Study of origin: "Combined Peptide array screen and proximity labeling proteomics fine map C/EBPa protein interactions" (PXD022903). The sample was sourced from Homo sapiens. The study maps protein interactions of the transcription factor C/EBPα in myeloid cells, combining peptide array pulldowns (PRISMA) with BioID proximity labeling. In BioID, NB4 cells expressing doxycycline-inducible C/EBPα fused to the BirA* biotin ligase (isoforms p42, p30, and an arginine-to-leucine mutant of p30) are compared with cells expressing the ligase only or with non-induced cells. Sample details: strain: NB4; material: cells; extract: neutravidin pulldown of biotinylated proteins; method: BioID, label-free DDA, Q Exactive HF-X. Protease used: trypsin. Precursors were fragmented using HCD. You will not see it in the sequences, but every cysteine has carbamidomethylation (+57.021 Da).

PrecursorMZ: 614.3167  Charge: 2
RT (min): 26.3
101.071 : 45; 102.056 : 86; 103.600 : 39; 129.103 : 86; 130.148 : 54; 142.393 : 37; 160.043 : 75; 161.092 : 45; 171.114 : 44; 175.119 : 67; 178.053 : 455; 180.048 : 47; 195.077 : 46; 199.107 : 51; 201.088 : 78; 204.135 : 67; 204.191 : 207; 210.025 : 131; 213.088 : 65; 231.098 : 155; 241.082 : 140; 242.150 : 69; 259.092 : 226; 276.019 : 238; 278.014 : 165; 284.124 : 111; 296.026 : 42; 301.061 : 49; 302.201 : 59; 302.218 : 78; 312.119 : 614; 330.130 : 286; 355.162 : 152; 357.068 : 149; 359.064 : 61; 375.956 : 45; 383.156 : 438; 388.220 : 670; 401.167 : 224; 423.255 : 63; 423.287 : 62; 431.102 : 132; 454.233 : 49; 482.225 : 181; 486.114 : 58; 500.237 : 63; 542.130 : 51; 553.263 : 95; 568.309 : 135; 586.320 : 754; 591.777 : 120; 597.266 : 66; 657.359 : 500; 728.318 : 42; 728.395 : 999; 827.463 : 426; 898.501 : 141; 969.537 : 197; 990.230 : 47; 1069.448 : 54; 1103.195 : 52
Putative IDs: {"EEAAVAAPTPSGK": "99%"}
Mods: none; Formula: C52H86N14O20; Calculated monoisotopic mass: 1226.6143 Da; Bond coverage: 8 of 12; Organism: Homo sapiens; Precursor neutral mass: 1226.619 Da; Residues the ladder does not order: P8-T9, P10-S11, G12-K13
Annotation:
- a(1), 102.056
- y(1)-H2O, 129.103
- int. AV, 171.114
- int. PT, 199.107
- int. EA, 201.088
- y(2), 204.135
- a(2), 231.098
- b(2)-H2O, 241.082
- int. AAV, 242.150
- b(2), 259.092
- b(3)-H2O, 312.119
- b(3), 330.130
- b(4)-H2O, 383.156
- y(4), 388.220
- b(4), 401.167
- b(5)-H2O, 482.225
- b(5), 500.237
- b(6)-H2O, 553.263
- y(6)-H2O, 568.309
- y(6), 586.320
- y(7), 657.359
- y(8), 728.395
- y(9), 827.463
- y(10), 898.501
- y(11), 969.537